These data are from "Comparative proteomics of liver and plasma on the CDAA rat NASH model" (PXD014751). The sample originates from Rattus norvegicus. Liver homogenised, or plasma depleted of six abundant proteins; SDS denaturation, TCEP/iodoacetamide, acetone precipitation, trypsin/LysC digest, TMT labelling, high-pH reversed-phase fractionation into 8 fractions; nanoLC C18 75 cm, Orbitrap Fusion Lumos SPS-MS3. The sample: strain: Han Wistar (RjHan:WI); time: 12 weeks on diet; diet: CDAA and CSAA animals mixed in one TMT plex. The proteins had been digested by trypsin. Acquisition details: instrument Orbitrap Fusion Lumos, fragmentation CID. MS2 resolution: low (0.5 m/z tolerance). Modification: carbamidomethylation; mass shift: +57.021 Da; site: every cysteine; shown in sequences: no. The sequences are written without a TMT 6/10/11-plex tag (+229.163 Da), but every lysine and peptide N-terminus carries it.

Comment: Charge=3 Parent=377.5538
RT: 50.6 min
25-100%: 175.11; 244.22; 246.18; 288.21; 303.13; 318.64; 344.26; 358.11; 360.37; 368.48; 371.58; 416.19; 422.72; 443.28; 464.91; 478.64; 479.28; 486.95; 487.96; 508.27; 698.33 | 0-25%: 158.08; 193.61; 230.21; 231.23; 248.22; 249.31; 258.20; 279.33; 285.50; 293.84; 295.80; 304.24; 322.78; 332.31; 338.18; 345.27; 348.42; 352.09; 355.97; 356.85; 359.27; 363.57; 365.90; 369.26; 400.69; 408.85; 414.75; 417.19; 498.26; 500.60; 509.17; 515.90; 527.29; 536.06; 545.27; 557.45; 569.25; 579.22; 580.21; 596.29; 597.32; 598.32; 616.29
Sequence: REAELGAR
Confidence: almost certain
Elemental formula: C44[13C]4H84N15[15N]O15 | Explained intensity: 43% | Cleavages seen: 7 of 7 | Residues whose order the peaks leave open: none
Fragment matches:
- y1, 175.11
- y2, 246.18
- y3, 303.13
- y4, 416.19
- y5, 545.27
- y6, 616.29
- b1++, 193.61
- b2++, 258.20
- b3++, 293.84
- b5++, 414.75
- b6++, 443.28
- b7++, 478.64
- y1-NH3, 158.08
- b2-NH3, 498.26
- b3-NH3, 569.25
- b4++ or a1, 358.11
- prec-H2O+++, 371.58
- y4 isotope, 417.19